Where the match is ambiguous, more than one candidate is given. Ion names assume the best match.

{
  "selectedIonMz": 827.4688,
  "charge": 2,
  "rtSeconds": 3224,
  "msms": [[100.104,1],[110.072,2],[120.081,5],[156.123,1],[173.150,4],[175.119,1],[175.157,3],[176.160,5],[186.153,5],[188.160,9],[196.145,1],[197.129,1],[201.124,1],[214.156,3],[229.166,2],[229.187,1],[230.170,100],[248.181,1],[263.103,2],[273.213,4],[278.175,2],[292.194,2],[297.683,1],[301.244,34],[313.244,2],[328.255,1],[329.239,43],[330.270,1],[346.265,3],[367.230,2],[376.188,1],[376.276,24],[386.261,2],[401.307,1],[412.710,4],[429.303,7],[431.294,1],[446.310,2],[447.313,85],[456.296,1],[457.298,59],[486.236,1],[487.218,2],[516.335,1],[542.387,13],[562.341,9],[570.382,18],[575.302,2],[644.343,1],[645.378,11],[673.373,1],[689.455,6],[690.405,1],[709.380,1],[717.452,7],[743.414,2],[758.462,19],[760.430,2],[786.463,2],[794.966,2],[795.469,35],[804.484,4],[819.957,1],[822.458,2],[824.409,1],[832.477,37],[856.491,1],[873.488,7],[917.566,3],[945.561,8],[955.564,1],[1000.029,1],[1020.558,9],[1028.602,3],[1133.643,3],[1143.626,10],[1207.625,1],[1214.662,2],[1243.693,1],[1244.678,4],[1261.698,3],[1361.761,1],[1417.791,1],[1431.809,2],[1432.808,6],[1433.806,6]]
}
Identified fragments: [(120.081, "immonium F"), (230.170, "whole tag"), (263.103, "FD internal"), (301.244, "a1"), (329.239, "b1"), (376.188, "IFD internal"), (376.276, "y1"), (429.303, "a2"), (447.313, "y2"), (457.298, "b2"), (542.387, "a3"), (562.341, "y3"), (570.382, "b3"), (645.378, "y4-CH4SO"), (689.455, "a4"), (709.380, "y4"), (717.452, "b4"), (758.462, "y5-CH4SO"), (795.469, "p-CH4SO(2+)"), (804.484, "a5"), (822.458, "y5"), (832.477, "b5"), (873.488, "y6-CH4SO"), (917.566, "a6"), (945.561, "b6"), (1020.558, "y7-CH4SO"), (1028.602, "b7-CH4SO"), (1133.643, "y8-CH4SO"), (1143.626, "b8-CH4SO"), (1207.625, "b8"), (1214.662, "b9-CH4SO"), (1261.698, "y9-CH4SO")]
Proposed sequence: [TMT6plex]-VQIFDLM[Oxidation]DAK[TMT6plex] 0.99
PTMs: a TMT 6/10/11-plex tag on the N-terminus, oxidation on M7 and a TMT 6/10/11-plex tag on K10; Theoretical neutral mass: 1652.9213 Da; Precursor error: +1.0 ppm; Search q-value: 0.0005; Observed mass: 1652.923 Da

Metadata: Sample organism: Mus musculus. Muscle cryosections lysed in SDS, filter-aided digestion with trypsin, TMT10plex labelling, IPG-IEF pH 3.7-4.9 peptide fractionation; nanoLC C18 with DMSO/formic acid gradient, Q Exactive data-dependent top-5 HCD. Sample details: strain: C57BL/6 background; material: tibialis anterior muscle; health: mixed: healthy and Duchenne muscular dystrophy models; time: 16 weeks of age; multiplexed genotypes: wild type, mdx, mdx52 (3 mice each); fraction: IEF fraction 34. The protease here was trypsin. MS/MS on Q Exactive, fragmentation by HCD.